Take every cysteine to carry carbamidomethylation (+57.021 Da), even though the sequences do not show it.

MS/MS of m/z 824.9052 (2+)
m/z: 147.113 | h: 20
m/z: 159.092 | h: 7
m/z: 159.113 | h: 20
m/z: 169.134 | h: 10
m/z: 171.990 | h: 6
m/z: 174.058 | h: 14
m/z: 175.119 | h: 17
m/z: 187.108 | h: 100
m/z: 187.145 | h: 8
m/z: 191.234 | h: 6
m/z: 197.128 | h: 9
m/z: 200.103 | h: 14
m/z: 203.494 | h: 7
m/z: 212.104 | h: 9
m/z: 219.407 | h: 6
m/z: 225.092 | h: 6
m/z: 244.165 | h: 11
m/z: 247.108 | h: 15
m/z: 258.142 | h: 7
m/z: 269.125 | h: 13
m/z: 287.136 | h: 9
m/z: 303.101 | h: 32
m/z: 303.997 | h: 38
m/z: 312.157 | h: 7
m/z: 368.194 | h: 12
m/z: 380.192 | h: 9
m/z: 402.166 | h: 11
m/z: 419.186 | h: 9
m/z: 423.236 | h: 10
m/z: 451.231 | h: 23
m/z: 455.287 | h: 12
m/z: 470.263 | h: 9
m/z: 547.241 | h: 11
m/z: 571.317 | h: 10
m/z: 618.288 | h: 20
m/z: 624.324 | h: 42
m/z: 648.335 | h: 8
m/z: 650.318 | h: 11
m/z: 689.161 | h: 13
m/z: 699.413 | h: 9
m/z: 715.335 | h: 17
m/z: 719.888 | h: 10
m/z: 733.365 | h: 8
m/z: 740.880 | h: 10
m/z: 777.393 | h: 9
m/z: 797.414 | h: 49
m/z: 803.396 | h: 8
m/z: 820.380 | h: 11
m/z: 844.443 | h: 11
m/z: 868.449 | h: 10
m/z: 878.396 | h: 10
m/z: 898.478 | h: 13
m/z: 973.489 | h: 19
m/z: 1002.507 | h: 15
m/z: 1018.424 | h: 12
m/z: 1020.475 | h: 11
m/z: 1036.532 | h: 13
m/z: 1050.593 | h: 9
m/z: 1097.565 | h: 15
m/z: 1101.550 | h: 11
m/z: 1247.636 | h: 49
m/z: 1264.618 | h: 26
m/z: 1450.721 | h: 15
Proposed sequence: (+42.01)-MEVPGGPAAPEPGEIR
Probability correct: 0.99
Alternative assignments: -
Modifications: acetylation on the N-terminus
Precursor mass error: +1.9 ppm
Intensity explained: 30%
Cleavages seen: 8 of 15
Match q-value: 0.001
From protein: DNA fragmentation factor subunit alpha (DFFA, Q0VC37)
Organism: Bos taurus
Measured neutral mass: 1647.796 Da
Residues whose order the peaks leave open: P4-G6, P7-A8, P10-E11, P12-I15
Fragment assignments:
m/z: 147.113 | h: 20 | id: ?
m/z: 159.092 | h: 7 | id: ?
m/z: 159.113 | h: 20 | id: ?
m/z: 169.134 | h: 10 | id: ?
m/z: 171.990 | h: 6 | id: ?
m/z: 174.058 | h: 14 | id: b1
m/z: 175.119 | h: 17 | id: y1
m/z: 187.108 | h: 100 | id: ?
m/z: 187.145 | h: 8 | id: ?
m/z: 191.234 | h: 6 | id: ?
m/z: 197.128 | h: 9 | id: ?
m/z: 200.103 | h: 14 | id: ?
m/z: 203.494 | h: 7 | id: ?
m/z: 212.104 | h: 9 | id: PGG internal
m/z: 219.407 | h: 6 | id: ?
m/z: 225.092 | h: 6 | id: ?
m/z: 244.165 | h: 11 | id: ?
m/z: 247.108 | h: 15 | id: ?
m/z: 258.142 | h: 7 | id: ?
m/z: 269.125 | h: 13 | id: ?
m/z: 287.136 | h: 9 | id: ?
m/z: 303.101 | h: 32 | id: b2
m/z: 303.997 | h: 38 | id: ?
m/z: 312.157 | h: 7 | id: ?
m/z: 368.194 | h: 12 | id: ?
m/z: 380.192 | h: 9 | id: PGGPA internal
m/z: 402.166 | h: 11 | id: b3
m/z: 419.186 | h: 9 | id: ?
m/z: 423.236 | h: 10 | id: ?
m/z: 451.231 | h: 23 | id: PGGPAA internal
m/z: 455.287 | h: 12 | id: ?
m/z: 470.263 | h: 9 | id: ?
m/z: 547.241 | h: 11 | id: ?
m/z: 571.317 | h: 10 | id: y5
m/z: 618.288 | h: 20 | id: ?
m/z: 624.324 | h: 42 | id: y13++
m/z: 648.335 | h: 8 | id: ?
m/z: 650.318 | h: 11 | id: ?
m/z: 689.161 | h: 13 | id: ?
m/z: 699.413 | h: 9 | id: ?
m/z: 715.335 | h: 17 | id: ?
m/z: 719.888 | h: 10 | id: ?
m/z: 733.365 | h: 8 | id: ?
m/z: 740.880 | h: 10 | id: ?
m/z: 777.393 | h: 9 | id: ?
m/z: 797.414 | h: 49 | id: y7
m/z: 803.396 | h: 8 | id: ?
m/z: 820.380 | h: 11 | id: ?
m/z: 844.443 | h: 11 | id: ?
m/z: 868.449 | h: 10 | id: y8
m/z: 878.396 | h: 10 | id: ?
m/z: 898.478 | h: 13 | id: ?
m/z: 973.489 | h: 19 | id: ?
m/z: 1002.507 | h: 15 | id: ?
m/z: 1018.424 | h: 12 | id: ?
m/z: 1020.475 | h: 11 | id: ?
m/z: 1036.532 | h: 13 | id: y10
m/z: 1050.593 | h: 9 | id: ?
m/z: 1097.565 | h: 15 | id: ?
m/z: 1101.550 | h: 11 | id: ?
m/z: 1247.636 | h: 49 | id: y13
m/z: 1264.618 | h: 26 | id: ?
m/z: 1450.721 | h: 15 | id: ?

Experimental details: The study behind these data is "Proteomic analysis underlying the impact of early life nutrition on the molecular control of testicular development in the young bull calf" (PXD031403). The specimen is from Bos taurus. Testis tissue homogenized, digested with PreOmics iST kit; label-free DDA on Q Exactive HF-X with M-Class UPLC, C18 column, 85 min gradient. enzyme=trypsin. Precursors were fragmented using HCD.